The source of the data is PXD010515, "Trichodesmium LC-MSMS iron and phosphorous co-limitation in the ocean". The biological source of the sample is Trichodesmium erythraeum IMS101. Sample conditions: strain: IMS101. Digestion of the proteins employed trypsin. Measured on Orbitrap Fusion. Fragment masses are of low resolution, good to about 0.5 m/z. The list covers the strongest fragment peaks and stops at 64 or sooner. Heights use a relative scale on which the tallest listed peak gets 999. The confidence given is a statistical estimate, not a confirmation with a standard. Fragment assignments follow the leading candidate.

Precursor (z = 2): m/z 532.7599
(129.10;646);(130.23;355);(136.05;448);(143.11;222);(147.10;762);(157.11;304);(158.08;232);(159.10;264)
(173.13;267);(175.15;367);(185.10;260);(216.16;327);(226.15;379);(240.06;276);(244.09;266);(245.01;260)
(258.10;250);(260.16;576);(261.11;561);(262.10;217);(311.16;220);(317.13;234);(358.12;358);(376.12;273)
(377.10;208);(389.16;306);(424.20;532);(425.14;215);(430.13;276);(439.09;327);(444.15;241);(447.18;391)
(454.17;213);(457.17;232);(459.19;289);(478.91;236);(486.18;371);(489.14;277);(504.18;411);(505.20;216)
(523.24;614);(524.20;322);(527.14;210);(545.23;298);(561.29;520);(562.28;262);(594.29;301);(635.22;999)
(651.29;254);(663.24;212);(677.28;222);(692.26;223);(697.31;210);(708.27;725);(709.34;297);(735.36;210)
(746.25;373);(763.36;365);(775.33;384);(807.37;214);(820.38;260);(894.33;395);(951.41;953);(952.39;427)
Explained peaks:
y(1) +K 147.10
y(2) +L 260.16
y(3) +E 389.16
y(4) +D 504.18
y(5) +M 635.22
y(6) +Q 763.36
y(7) +M 894.33
y(8) +G 951.41
b(4) 430.13
b(5) +M 561.29
y(1)-H2O 129.10
a(2) 143.11
y(8) M+1 952.39
Ranked matches:
#1 LGMQMDELK (high)
Molecular formula: C44H77N11O15S2
Calculated monoisotopic mass: 1063.5042 Da
Intensity explained: 31%
Bonds covered: 8 of 8
Residues whose order the peaks leave open: none